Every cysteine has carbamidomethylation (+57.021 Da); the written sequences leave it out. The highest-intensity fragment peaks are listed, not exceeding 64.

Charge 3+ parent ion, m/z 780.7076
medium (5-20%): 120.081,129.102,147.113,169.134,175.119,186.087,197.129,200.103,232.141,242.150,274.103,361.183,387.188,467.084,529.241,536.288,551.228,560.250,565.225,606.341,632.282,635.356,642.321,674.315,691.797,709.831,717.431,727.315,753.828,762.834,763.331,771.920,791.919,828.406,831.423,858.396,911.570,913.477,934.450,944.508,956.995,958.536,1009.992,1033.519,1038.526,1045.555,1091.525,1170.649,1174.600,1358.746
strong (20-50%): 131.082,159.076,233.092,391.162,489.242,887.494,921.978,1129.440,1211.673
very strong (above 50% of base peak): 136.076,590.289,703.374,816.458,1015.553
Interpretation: SAYCP[Oxidation]YSHFPVGAALLTQEGR, probability 65%
Observed mass: 2339.101 Da
Annotated peaks: y5 590.29; y6 703.37; imm(Y) 136.08; y7 816.46; y10 1015.55; y8 887.49; y12 1211.67; a2 131.08; y4 489.24; b9 1129.44; b2 159.08; b9^2+ 565.23; b12^2+ 691.80; imm(F) 120.08; y1 175.12; y3 361.18; y2 232.14; b13^2+ 727.32; b14^2+ 13C 763.33; int(PV) 197.13; y19^2+ 1091.53; y18^2+ 1009.99; b14^2+ 762.83; int(GAA) 200.10; y12^2+ 606.34; y9 958.54; y15^2+ 791.92; int(PV-CO) 169.13; b14-H2O^2+ 753.83; y13 1358.75

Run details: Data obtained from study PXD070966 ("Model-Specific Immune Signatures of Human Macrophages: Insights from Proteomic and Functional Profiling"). This sample is of Homo sapiens origin. Sample conditions: material: PBMC-derived macrophages; treatment: untreated; time: 48 h; medium: RPMI-1640 with 5% human serum and M-CSF. The digesting enzyme was trypsin. Tandem mass spectra were obtained on Orbitrap Exploris 480 by means of HCD fragmentation.